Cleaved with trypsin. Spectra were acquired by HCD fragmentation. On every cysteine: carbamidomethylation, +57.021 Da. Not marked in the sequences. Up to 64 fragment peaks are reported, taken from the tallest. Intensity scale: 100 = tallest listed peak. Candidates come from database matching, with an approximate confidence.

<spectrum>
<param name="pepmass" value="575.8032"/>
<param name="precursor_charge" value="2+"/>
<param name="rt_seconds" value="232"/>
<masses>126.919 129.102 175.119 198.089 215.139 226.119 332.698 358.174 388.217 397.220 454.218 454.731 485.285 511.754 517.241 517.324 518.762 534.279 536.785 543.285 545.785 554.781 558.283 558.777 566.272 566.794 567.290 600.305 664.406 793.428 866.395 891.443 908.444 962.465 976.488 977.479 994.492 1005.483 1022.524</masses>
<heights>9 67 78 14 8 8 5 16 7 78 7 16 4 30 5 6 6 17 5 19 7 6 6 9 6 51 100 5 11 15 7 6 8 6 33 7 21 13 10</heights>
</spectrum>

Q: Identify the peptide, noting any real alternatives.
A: KNDEFSVRR
Conf.: 0.99
Other possibilities: none

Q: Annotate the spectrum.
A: 567.290: parent-NH3²⁺; 397.220: y6²⁺; 175.119: y1; 566.794: parent-H2O²⁺; 976.488: b8; 511.754: y8²⁺; 358.174: b3; 454.731: y7²⁺; 793.428: y6; 1005.483: y8-NH3; 226.119: b2-NH3; 908.444: y7; 388.217: y6-H2O²⁺; 517.324: y4; 891.443: y7-NH3; 332.698: y5²⁺